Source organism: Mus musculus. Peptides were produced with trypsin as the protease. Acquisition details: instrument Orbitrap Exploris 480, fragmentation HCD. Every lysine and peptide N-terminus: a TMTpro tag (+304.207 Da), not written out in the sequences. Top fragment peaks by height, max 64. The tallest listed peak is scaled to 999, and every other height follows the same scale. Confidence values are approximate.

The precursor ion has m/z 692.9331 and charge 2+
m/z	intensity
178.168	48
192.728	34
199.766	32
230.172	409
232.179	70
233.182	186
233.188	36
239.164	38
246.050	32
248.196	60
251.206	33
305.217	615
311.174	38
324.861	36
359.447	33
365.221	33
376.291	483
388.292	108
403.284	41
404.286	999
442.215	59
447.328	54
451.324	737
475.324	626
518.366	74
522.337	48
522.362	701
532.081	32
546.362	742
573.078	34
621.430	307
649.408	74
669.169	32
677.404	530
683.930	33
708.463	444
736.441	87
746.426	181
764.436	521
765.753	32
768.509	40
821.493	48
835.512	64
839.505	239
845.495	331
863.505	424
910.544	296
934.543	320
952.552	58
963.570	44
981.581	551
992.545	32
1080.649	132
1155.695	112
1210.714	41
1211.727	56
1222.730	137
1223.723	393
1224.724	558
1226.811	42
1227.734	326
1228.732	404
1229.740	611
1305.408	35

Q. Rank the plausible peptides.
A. VAAMSVAK (prob. 99%)

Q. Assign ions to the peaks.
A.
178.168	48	n/a
192.728	34	n/a
199.766	32	n/a
230.172	409	n/a
232.179	70	n/a
233.182	186	n/a
233.188	36	n/a
239.164	38	n/a
246.050	32	n/a
248.196	60	n/a
251.206	33	n/a
305.217	615	cleaved tag
311.174	38	n/a
324.861	36	n/a
359.447	33	n/a
365.221	33	n/a
376.291	483	a1
388.292	108	n/a
403.284	41	n/a
404.286	999	b1
442.215	59	n/a
447.328	54	a2
451.324	737	y1
475.324	626	b2
518.366	74	a3
522.337	48	n/a
522.362	701	y2
532.081	32	n/a
546.362	742	b3
573.078	34	n/a
621.430	307	y3
649.408	74	a4
669.169	32	n/a
677.404	530	b4
683.930	33	p-H2O 2+
708.463	444	y4
736.441	87	a5
746.426	181	b5-H2O
764.436	521	b5
765.753	32	n/a
768.509	40	n/a
821.493	48	y5-H2O
835.512	64	a6
839.505	239	y5
845.495	331	b6-H2O
863.505	424	b6
910.544	296	y6
934.543	320	b7
952.552	58	n/a
963.570	44	y7-H2O
981.581	551	y7
992.545	32	n/a
1080.649	132	n/a
1155.695	112	n/a
1210.714	41	n/a
1211.727	56	n/a
1222.730	137	n/a
1223.723	393	n/a
1224.724	558	n/a
1226.811	42	n/a
1227.734	326	n/a
1228.732	404	n/a
1229.740	611	n/a
1305.408	35	n/a